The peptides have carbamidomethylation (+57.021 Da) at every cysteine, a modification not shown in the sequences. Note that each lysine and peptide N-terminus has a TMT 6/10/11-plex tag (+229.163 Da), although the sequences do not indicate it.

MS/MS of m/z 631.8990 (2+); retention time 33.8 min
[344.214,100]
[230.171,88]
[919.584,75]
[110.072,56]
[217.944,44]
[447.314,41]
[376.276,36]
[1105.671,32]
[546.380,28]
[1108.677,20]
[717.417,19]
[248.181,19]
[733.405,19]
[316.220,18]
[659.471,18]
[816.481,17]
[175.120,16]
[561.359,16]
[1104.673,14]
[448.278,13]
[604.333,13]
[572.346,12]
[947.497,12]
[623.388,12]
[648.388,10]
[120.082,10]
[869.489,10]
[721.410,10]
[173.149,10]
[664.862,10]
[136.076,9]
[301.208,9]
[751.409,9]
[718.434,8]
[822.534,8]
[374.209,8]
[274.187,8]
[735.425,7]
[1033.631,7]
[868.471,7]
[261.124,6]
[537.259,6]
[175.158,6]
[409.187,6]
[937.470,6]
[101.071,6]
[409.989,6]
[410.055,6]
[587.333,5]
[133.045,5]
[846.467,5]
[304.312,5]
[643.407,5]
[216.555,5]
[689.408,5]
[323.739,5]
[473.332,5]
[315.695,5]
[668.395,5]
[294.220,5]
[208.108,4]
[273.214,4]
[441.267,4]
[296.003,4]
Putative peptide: NPYLVAK (prob. 99%)
PTMs: only the fixed ones | Calculated mass: 1261.7800 Da | Share of listed intensity explained: 49% | Bonds covered: 6 of 6 | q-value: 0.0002 | Taxon: Rattus norvegicus | Precursor neutral mass: 1261.783 Da
Annotated peaks:
ion	m/z
y1+	376.276
y2+	447.314
y3+	546.380
y4+	659.471
y5+	822.534
y6+	919.584
b1+	344.214
b2+	441.267
b3+	604.333
b4+	717.417
b5+	816.481
a1+	316.220
parent-NH3++	623.388
int. PYL	374.209
Y immonium	136.076
whole tag	230.171

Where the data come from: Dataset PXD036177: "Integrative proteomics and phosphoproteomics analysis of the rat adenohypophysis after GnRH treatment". The sample under study is from Rattus norvegicus. Sample details: material: adenohypophysis; multiplexed conditions: negative control and GnRH (gonadorelin) treated. Enzyme: trypsin. Data were collected with HCD fragmentation on Q Exactive HF.